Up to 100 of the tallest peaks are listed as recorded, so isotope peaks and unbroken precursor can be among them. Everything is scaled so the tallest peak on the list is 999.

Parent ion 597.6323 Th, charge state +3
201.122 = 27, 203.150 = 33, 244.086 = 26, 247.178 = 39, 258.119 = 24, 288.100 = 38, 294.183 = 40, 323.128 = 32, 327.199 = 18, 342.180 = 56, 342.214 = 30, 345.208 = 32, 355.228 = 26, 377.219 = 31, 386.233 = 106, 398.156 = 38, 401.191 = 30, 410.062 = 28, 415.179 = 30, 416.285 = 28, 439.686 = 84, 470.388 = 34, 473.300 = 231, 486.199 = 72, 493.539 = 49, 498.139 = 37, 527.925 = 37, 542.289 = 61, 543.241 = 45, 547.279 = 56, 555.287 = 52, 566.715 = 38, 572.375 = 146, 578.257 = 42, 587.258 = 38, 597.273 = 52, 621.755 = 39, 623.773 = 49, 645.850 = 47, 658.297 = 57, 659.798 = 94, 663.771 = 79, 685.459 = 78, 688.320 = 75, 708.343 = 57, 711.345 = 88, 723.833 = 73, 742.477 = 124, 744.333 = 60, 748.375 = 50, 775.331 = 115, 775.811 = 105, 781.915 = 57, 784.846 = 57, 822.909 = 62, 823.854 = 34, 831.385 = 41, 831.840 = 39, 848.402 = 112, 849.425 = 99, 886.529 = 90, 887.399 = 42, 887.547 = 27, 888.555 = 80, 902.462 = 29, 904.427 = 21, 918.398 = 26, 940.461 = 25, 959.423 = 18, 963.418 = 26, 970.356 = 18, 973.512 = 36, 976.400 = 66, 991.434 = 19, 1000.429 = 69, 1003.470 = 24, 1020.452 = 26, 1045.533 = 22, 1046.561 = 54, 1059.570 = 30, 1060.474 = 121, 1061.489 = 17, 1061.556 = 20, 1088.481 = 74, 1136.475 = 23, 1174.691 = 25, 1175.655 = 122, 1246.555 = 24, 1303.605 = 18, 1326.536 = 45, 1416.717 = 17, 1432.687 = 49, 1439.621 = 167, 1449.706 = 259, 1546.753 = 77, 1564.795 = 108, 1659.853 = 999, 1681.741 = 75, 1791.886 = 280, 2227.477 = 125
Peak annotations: 416.285 y4 | 473.300 y5 | 572.375 y6 | 685.459 y7 | 742.477 y8 | 886.529 y10 | 1046.561 y11 | 1449.706 y14 | 781.915 y15^2+ | 1659.853 y16 | 342.180 b3 | 659.798 b12^2+ | 688.320 b13^2+ | 723.833 b14^2+ | 822.909 b16^2+ | 1432.687 y14-NH3 | 327.199 internal-GIVG | 486.199 internal-PLC[Carbamidomethyl]D
Possible sequences:
  MPLC[Carbamidomethyl]DKC[Carbamidomethyl]GSGIVGAVVK - 0.99
Formula: C75H131N21O23S3; Calculated monoisotopic mass: 1789.8889 Da; Neutral mass: 1789.875 Da; Residues whose order the peaks leave open: C4-K6, G8-S9

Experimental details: Biological source: Mus musculus. The study asks how loss of the transmembrane protein TMEM232 causes immotile, malformed sperm and male infertility in mice. Sperm from caudal epididymides of three Tmem232 knockout and three wild-type adult mice were compared by TMT-labelled quantitative proteomics. Sample details: material: sperm from caudal epididymis; time: 8 weeks old; multiplexed genotypes: Tmem232 knockout and wild type. Digestion protease: trypsin. Measured on timsTOF Pro. Fragment peaks have been charge-reduced to 1+ wherever their charge could be determined.